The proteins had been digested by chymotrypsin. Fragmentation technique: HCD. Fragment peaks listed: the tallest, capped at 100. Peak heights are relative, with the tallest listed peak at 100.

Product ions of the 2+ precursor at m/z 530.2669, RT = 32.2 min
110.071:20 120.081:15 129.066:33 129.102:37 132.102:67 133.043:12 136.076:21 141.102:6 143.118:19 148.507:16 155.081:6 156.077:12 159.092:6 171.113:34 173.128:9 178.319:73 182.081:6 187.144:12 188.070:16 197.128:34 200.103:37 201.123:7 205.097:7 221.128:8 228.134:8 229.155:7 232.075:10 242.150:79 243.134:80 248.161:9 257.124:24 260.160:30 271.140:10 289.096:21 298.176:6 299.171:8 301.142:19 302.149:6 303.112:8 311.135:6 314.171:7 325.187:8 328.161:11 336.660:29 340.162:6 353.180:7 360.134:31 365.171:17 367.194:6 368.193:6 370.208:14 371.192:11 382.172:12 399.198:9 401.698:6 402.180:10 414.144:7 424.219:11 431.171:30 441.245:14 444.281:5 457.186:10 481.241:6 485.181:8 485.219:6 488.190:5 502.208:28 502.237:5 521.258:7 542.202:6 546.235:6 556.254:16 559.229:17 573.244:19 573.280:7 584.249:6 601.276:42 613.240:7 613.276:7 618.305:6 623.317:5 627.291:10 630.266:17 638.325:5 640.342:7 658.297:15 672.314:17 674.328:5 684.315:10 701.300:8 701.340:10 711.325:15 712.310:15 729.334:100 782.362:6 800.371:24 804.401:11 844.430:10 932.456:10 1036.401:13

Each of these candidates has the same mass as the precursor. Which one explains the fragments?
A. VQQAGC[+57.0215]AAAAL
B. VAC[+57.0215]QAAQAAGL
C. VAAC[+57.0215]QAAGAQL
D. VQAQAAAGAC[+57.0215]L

Candidate C: VAAC[+57.0215]QAAGAQL.

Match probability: 0.99
Marked peaks:
132.102,y1+
133.043,imm(C(cam))
143.118,a2+
171.113,b2+
200.103,AAG internal
242.150,b3+
243.134,y2-NH3+
257.124,GAQ internal
260.160,y2+
271.140,QAA internal
303.112,AAC[+57.0215] internal
314.171,y3-NH3+
328.161,QAAG internal
360.134,AC[+57.0215]Q internal
370.208,y4-H2O+
371.192,y4-NH3+
402.180,b4+
431.171,AAC[+57.0215]Q internal
521.258,precursor-H2O++
573.280,a6+
584.249,b6-NH3+
601.276,b6+
672.314,b7+
701.340,a8+
711.325,b8-H2O+
712.310,b8-NH3+
729.334,b8+
782.362,b9-H2O+
800.371,b9+